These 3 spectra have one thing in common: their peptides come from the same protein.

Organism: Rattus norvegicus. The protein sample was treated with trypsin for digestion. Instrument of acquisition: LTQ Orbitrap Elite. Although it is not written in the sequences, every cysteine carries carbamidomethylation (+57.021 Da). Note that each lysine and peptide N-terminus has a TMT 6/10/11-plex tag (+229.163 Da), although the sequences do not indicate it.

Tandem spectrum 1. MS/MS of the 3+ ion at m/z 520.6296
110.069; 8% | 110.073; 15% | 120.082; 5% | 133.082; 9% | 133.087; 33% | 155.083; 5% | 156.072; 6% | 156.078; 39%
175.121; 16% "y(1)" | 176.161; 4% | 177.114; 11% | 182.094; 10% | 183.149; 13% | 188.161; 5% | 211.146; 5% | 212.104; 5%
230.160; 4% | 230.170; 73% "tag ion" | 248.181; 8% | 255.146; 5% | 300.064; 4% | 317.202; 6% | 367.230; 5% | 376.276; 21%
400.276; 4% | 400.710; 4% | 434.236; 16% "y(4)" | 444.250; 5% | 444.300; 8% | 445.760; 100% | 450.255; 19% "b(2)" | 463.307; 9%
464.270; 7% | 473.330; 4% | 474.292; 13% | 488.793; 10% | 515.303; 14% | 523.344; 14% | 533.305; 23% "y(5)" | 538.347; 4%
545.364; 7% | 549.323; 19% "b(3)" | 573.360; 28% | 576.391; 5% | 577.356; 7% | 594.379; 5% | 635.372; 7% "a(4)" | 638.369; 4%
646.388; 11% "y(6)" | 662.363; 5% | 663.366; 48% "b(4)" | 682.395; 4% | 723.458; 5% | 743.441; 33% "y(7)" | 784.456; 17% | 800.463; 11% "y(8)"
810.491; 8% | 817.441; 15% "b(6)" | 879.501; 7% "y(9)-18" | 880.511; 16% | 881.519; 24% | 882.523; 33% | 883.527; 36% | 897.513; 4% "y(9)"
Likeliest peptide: YGVNPGPIVGTTR
Reliability: high, 99%

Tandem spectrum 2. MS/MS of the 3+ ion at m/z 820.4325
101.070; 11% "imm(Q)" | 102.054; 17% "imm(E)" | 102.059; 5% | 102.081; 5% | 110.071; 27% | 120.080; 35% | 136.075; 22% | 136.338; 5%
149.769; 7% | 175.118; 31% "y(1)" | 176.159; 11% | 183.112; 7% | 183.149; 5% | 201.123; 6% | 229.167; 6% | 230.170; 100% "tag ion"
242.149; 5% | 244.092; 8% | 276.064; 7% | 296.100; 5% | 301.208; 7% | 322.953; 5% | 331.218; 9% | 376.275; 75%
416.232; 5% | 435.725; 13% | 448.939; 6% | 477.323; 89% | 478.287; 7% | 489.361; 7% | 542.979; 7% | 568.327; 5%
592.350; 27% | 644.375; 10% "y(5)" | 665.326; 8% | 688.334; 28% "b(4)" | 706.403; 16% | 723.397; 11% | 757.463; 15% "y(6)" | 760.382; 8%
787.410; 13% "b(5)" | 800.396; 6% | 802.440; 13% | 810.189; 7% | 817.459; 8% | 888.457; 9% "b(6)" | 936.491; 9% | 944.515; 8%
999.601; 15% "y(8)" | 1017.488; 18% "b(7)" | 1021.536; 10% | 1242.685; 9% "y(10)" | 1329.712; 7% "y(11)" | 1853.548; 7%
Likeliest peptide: DDLDVTELSNEELLEQLVR
Reliability: high, 99%

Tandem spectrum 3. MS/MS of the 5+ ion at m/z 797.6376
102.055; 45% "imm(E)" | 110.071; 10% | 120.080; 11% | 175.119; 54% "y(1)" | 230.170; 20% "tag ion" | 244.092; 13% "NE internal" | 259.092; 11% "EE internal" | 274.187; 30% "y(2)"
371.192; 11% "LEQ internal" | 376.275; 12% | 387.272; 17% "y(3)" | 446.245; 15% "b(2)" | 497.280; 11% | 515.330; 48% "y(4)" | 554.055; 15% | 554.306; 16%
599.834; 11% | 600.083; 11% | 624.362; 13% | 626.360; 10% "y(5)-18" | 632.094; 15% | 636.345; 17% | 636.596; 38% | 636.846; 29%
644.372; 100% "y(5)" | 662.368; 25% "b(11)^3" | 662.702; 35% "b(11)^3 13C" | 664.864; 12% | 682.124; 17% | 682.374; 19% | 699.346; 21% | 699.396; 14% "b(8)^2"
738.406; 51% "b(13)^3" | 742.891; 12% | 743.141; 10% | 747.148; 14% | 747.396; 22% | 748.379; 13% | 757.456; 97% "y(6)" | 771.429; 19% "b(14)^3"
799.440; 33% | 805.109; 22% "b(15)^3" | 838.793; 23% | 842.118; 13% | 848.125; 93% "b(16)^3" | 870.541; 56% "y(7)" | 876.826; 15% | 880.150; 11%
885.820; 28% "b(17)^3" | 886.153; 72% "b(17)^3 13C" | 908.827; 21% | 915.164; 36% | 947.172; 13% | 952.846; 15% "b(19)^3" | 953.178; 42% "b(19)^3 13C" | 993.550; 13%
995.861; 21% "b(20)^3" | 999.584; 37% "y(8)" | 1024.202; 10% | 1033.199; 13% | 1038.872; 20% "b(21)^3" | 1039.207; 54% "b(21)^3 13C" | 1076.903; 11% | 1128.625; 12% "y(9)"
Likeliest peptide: TDKPRPEDKDDLDVTELSNEELLEQLVR
Reliability: high, 99%

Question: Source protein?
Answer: Lamina-associated polypeptide 2, isoform beta (Tmpo, Q62733).

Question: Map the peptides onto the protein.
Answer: TDKPRPEDKDDLDVTELSNEELLEQLVR (98-125), DDLDVTELSNEELLEQLVR (107-125), YGVNPGPIVGTTR (126-138).

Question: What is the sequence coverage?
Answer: 41 of 452 amino acid residues (9%).